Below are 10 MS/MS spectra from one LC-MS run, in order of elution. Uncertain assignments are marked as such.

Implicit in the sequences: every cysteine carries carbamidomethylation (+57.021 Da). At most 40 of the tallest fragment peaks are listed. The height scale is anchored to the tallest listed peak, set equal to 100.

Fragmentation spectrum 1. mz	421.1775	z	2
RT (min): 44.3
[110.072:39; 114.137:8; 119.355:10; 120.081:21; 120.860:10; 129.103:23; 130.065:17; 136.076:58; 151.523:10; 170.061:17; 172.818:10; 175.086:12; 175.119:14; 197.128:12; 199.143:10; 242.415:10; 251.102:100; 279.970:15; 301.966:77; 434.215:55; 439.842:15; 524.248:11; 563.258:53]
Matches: unassigned
Precursor neutral mass: 840.340 Da

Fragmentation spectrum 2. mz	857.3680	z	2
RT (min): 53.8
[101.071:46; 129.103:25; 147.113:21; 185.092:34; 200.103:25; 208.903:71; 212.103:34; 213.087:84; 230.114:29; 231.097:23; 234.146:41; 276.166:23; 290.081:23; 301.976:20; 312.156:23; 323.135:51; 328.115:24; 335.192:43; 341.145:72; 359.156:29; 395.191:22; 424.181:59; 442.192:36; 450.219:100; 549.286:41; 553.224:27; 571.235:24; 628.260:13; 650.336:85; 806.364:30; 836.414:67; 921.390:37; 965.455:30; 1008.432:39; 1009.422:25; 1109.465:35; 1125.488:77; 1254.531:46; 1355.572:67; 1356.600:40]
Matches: {"SPSSDTSSSQNSCLTR": "55%"}
Precursor neutral mass: 1712.721 Da
Assigned peaks: b4-H2O = 341.15, y12 = 1355.57, Q immonium = 101.07, y4 = 549.29, b2 = 185.09, y8 = 965.46, b4 = 359.16, y2 = 276.17

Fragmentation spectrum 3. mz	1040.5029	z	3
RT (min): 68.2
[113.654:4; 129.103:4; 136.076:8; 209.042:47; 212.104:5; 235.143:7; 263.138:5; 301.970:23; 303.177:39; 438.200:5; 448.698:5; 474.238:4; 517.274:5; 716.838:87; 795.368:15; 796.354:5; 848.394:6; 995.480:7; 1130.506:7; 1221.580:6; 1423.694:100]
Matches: none found
Precursor neutral mass: 3118.487 Da

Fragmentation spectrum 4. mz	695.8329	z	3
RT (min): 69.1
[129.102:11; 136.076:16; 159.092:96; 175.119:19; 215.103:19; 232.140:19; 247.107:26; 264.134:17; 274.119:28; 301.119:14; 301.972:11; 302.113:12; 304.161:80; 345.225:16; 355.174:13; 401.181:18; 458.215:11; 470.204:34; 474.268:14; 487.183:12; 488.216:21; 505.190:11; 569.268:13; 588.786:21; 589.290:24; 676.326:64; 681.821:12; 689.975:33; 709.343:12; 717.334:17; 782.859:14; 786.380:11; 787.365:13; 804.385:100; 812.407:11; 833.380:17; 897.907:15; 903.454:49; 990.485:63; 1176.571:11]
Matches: no confident match
Precursor neutral mass: 2084.477 Da

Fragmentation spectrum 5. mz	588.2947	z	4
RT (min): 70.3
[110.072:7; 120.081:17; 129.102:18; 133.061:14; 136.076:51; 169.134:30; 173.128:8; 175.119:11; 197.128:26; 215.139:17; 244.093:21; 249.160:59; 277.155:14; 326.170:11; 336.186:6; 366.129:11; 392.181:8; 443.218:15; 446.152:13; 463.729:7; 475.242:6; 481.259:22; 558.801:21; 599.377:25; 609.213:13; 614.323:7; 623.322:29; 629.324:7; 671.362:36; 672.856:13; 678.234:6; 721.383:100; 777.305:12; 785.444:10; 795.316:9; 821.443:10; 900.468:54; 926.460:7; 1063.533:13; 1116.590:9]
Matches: {"DQSDYVSIPVEGPYKPVHYR isolated at M+1": "90%"}
Precursor neutral mass: 2349.150 Da (M+1 peak)
Order not fixed by the main ion series: D1-Q2, S3-D4, G12-K15, P16-V17, H18-Y19
Assigned peaks: y12^2+ = 721.38, Y immonium = 136.08, y5 = 671.36, internal PV-CO = 169.13, y10^2+ = 623.32, internal PV = 197.13, y12^3+ = 481.26, b2 = 244.09, y9^2+ = 558.80, b4 = 446.15, y11^2+ = 672.86, b5 = 609.21, b7-H2O = 777.31, internal SDY = 366.13, y1 = 175.12, internal PVE = 326.17, y14^2+ = 821.44, y9 = 1116.59, b7 = 795.32, y10-H2O^2+ = 614.32, H immonium = 110.07, y5^2+ = 336.19, y3 = 475.24
Looks chimeric with: LYDADPELLK, 2+, precursor 588.81. Ions: b2 = 277.16, b3 = 392.18, y5 = 599.38, y7 = 785.44, y8 = 900.47, y9 = 1063.53

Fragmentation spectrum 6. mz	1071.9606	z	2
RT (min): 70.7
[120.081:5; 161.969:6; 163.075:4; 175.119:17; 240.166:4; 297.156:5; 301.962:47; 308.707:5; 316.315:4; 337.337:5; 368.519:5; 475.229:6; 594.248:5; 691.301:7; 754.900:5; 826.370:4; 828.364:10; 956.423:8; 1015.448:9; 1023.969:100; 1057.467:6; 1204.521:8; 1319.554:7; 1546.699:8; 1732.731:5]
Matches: no confident match
Precursor neutral mass: 2141.907 Da

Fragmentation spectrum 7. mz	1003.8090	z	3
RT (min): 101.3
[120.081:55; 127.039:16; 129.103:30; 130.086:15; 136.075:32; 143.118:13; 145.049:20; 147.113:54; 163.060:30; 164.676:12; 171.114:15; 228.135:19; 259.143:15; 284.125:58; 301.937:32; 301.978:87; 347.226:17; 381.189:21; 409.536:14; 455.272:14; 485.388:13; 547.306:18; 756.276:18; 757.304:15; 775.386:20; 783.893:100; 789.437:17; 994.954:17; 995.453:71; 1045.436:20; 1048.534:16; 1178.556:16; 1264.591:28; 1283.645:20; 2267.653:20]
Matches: {"LM[Oxidation]EGDDTGPINIGNPGEFTM[Oxidation]VELAETVK": "90%"}
From protein: UDP-glucuronic acid decarboxylase 5 (UXS5, Q9SN95)
Precursor neutral mass: 3008.405 Da
Order not fixed by the main ion series: L1-I10, N11-N14, P15-E17, F18-V21, E22-L23, A24-E25, T26-V27
Assigned peaks: y14^2+ = 783.89, internal PGE = 284.13, F immonium = 120.08, y1 = 147.11, y1-H2O = 129.10, y14-NH3^2+ = 775.39, y11 = 1283.65, b10 = 1045.44, y5 = 547.31, y7 = 789.44, y3 = 347.23, y1-NH3 = 130.09

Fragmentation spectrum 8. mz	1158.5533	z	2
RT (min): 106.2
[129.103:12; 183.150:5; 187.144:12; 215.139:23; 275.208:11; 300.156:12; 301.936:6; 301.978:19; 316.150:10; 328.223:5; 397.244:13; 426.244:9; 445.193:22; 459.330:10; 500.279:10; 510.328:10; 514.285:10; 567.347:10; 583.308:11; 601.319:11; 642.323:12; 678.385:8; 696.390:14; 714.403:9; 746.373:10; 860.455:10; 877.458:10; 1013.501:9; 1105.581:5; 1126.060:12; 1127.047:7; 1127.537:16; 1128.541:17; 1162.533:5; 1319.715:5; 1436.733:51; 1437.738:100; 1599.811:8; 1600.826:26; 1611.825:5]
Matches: no peptide assigned
Precursor neutral mass: 2315.092 Da

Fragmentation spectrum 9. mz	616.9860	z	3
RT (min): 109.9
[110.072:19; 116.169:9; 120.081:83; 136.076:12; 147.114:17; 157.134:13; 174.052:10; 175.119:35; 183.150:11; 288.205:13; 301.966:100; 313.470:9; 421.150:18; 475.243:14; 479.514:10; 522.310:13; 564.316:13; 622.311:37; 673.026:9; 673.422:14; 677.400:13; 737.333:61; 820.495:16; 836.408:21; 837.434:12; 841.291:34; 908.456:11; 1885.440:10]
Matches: not identified
Precursor neutral mass: 1847.936 Da

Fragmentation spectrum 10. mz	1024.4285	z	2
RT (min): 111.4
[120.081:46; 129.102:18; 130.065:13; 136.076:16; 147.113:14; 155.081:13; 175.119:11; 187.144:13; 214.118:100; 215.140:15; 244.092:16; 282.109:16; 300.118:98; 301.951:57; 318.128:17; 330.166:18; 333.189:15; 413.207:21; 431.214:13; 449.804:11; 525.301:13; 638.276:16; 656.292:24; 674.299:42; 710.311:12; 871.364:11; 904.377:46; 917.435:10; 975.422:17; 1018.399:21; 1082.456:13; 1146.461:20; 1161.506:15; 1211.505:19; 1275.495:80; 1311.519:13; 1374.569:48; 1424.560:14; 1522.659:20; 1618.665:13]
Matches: not identified
Precursor neutral mass: 2046.842 Da

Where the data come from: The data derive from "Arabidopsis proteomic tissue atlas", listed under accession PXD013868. The biological material was derived from Arabidopsis thaliana. Experimental condition: strain: Columbia-0; genotype: wild type. Enzymatic digestion was performed using trypsin. Acquired on Q Exactive HF with HCD.